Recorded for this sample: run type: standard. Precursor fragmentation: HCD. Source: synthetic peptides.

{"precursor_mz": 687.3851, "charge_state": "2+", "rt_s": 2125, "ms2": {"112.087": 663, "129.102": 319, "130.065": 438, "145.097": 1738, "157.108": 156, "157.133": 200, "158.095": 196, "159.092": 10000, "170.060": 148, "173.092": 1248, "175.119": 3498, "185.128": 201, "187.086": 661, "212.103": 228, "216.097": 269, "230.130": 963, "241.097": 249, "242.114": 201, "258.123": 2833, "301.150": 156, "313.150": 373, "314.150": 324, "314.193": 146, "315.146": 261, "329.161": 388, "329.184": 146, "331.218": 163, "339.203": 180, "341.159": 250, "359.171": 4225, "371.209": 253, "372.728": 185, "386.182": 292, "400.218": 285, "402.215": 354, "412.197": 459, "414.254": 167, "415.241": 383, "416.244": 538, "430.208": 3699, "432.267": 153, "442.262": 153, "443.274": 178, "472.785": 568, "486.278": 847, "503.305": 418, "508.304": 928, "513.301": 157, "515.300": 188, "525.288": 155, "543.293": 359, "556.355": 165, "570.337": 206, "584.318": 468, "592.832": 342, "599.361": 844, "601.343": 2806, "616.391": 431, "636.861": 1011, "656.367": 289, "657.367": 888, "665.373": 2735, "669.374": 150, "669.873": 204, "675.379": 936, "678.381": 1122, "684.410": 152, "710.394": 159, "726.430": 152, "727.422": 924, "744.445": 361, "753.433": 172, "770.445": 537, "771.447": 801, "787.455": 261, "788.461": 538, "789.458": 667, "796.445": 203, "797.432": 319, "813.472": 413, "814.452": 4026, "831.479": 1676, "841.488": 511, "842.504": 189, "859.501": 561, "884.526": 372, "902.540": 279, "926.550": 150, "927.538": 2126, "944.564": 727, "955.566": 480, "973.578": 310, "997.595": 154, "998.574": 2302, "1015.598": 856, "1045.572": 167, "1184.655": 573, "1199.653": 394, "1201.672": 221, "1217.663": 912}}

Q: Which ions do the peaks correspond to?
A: 112.087: immonium R-NH3; 145.097: a2; 157.108: y1-H2O; 157.133: internal AI-CO; 158.095: y1-NH3; 159.092: immonium W; 173.092: b2; 175.119: y1; 185.128: internal AI; 216.097: internal SQ; 230.130: internal AW-CO; 258.123: internal AW; 314.193: y2-NH3; 329.161: internal AWA; 329.184: internal ISQ; 331.218: y2; 341.159: b3-H2O; 359.171: b3; 371.209: internal WAI; 372.728: y6^2; 400.218: internal AISQ; 402.215: a4; 412.197: b4-H2O; 414.254: y3-H2O; 415.241: y3-NH3; 416.244: y7^2; 430.208: b4; 432.267: y3; 442.262: internal ISQL; 472.785: y8^2; 486.278: y4-NH3; 503.305: y4; 508.304: y9^2; 515.300: a5; 543.293: b5; 592.832: y10-NH3^2; 599.361: y5-NH3; 601.343: y10^2; 616.391: y5; 636.861: y11^2; 678.381: precursor-H2O^2; 726.430: y6-H2O; 727.422: y6-NH3; 744.445: y6; 813.472: y7-H2O; 814.452: y7-NH3; 831.479: y7; 926.550: y8-H2O; 927.538: y8-NH3; 944.564: y8; 997.595: y9-H2O; 998.574: y9-NH3; 1015.598: y9; 1184.655: y10-NH3; 1199.653: b11; 1201.672: y10

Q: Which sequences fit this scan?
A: TAWAISQLATRR
Confidence: 0.99

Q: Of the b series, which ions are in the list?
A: b2, b3, b4, b5 and b11.

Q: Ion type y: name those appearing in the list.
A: y1, y2, y3, y4, y5, y6, y7, y8, y9, y10 and y11.

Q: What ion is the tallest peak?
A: m/z: 159.092 | Ion: immonium W | Description: the immonium ion of tryptophan

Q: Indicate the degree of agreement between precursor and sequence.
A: Against the calculated m/z of 687.3860, the error is -1.4 ppm.